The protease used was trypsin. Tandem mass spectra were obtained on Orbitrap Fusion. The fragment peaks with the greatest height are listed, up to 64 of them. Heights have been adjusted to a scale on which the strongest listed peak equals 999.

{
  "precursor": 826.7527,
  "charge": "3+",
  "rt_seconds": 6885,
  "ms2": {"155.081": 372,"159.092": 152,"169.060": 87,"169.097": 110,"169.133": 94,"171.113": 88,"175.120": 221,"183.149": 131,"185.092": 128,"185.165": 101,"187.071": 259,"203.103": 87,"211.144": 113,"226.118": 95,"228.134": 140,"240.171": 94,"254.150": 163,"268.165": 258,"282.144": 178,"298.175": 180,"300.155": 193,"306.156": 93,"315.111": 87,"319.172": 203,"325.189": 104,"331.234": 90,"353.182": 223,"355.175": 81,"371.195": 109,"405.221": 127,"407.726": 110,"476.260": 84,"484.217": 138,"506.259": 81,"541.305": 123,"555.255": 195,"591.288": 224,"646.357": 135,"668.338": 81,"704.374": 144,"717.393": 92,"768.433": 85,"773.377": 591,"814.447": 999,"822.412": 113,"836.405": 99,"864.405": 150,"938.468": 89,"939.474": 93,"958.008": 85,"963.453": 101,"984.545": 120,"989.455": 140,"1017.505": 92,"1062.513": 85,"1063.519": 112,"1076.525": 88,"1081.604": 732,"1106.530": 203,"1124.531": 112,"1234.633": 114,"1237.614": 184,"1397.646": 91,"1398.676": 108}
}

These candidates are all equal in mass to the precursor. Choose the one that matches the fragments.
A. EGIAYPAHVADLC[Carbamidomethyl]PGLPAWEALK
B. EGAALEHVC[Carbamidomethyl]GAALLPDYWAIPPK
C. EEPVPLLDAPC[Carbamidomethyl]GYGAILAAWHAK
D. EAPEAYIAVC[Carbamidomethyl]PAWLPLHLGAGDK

A, peptide EGIAYPAHVADLC[Carbamidomethyl]PGLPAWEALK. The counts of b and y ions that match are 15 for A, 3 for B, 0 for C and 0 for D.

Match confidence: 99%
Peak labels:
| m/z | ion |
|---|---|
| 331.23 | y3 |
| 646.36 | y5 |
| 717.39 | y6 |
| 814.45 | y7 |
| 407.73 | y7^2 |
| 984.55 | y9 |
| 1081.60 | y10 |
| 541.31 | y10^2 |
| 187.07 | b2 |
| 300.16 | b3 |
| 371.20 | b4 |
| 938.47 | b9 |
| 1124.53 | b11 |
| 1237.61 | b12 |
| 1397.65 | b13 |
| 169.06 | b2-H2O |
| 282.14 | b3-H2O |
| 353.18 | b4-H2O |
| 1106.53 | b11-H2O |
| 155.08 | int. PG |
| 169.10 | int. PA |
| 171.11 | int. GI |
| 183.15 | int. LP-CO |
| 211.14 | int. LP |
| 268.17 | int. PGL |
| 306.16 | int. PAH |
| 315.11 | int. C[Carbamidomethyl]PG |
| 355.18 | int. PAW |
| 405.22 | int. PAHV |
| 476.26 | int. PAHVA |
| 484.22 | int. PAWE |
| 555.26 | int. PAWEA |
| 591.29 | int. PAHVAD |
| 668.34 | int. PAWEAL |
| 159.09 | imm W |
| 939.47 | b9 13C |